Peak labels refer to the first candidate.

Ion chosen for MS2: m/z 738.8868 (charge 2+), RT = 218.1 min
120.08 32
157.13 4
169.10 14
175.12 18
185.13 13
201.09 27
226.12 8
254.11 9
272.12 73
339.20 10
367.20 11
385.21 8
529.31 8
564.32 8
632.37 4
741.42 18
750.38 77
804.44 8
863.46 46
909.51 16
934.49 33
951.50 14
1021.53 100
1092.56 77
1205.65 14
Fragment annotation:
m/z 175.12: y1 +R
m/z 564.32: y4 +FIE
m/z 750.38: y6 +GE
m/z 863.46: y7 +L
m/z 934.49: y8 +A
m/z 1021.53: y9 +S
m/z 1092.56: y10 +A
m/z 1205.65: y11 +L
m/z 201.09: b2 +EA
m/z 272.12: b3 +A
m/z 385.21: b4 +L
m/z 254.11: b3-H2O
m/z 367.20: b4-H2O
m/z 157.13: int. AL-CO
m/z 185.13: int. AL
m/z 120.08: immonium F
Interpretation: EAALASALGEFIER 99%
Elemental formula: C65H105N17O22 | Calculated monoisotopic mass: 1475.7620 Da | Error: -2.0 ppm | Bonds covered: 9 of 13 | Organism: Pseudomonas putida
Probable co-eluting peptide: LRATLADPAPALAFFQSPLGR, 3+, precursor 738.08. Ions: y5 529.31, b7 741.42, y7 804.44, b9 909.51, y8 951.50

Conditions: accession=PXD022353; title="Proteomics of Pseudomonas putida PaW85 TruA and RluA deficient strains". Organism of origin: Pseudomonas putida KT2440. Recorded for this sample: strain: PaW85 (KT2440 isogenic); material: whole cells; genotype: truA deletion; medium: M9 glucose + casamino acids; time: mid-log phase. Enzyme used for proteolysis: trypsin. Instrument: LTQ Orbitrap XL.